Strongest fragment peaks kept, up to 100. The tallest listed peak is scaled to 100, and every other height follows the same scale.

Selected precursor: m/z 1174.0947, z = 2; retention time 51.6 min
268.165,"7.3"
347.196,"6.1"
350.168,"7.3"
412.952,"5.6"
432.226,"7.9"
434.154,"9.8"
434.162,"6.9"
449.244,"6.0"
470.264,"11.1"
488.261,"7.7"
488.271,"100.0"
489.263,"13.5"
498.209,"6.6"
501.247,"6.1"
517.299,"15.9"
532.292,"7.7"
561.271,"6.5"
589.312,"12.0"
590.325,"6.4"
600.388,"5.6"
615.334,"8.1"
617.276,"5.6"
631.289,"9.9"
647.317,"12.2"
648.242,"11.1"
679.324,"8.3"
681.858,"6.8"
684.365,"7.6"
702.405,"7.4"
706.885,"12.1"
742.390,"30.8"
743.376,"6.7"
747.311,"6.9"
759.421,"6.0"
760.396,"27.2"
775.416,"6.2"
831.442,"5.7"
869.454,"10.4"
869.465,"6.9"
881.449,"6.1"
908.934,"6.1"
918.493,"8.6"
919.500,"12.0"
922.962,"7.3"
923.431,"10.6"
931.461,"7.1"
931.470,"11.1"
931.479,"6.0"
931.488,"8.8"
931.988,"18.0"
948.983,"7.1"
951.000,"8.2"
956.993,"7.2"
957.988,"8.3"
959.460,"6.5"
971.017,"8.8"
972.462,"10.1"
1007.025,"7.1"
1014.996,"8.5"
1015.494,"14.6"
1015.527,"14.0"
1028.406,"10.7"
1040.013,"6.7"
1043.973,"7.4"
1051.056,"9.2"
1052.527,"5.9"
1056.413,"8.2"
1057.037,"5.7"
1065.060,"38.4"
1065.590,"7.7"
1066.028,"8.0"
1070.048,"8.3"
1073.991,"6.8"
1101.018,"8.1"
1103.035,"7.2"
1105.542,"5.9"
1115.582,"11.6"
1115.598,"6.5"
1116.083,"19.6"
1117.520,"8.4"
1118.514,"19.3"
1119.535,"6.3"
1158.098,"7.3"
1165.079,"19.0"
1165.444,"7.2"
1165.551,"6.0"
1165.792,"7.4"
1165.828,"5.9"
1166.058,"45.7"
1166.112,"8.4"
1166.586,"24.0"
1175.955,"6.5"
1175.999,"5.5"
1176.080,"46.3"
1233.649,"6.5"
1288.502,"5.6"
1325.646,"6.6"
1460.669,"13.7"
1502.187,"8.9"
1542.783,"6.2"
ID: not identified

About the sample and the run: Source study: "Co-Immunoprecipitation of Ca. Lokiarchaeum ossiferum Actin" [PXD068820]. Sample species: Candidatus Lokiarchaeum ossiferum. Sample conditions: material: formaldehyde-crosslinked cell lysate; treatment: IgG beads (control); extract: immunoprecipitation, on-bead digest. Peptides were produced with trypsin as the protease. For these measurements the instrument was timsTOF HT.